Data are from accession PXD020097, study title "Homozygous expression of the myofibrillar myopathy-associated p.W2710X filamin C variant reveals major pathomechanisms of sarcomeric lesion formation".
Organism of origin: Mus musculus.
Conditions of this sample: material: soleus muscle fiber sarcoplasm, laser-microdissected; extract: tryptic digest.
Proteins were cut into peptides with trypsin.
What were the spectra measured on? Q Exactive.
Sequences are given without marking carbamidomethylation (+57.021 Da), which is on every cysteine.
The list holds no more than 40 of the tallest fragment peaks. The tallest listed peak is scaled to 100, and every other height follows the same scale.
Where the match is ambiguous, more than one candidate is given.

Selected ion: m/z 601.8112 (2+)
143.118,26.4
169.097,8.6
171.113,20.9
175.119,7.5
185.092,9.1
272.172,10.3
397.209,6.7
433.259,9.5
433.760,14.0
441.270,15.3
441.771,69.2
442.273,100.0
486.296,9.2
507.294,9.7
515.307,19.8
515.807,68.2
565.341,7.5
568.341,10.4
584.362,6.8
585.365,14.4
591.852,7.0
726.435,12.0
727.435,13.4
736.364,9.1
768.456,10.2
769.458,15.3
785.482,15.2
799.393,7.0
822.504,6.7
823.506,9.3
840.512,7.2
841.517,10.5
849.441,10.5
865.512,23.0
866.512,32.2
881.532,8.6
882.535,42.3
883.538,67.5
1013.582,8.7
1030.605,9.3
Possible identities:
1) ANPALEAFGNAK - 60%
2) something else - 40%
Measured neutral mass: 1201.608 Da
Labelled peaks: y(8) = 849.441; y(7) = 736.364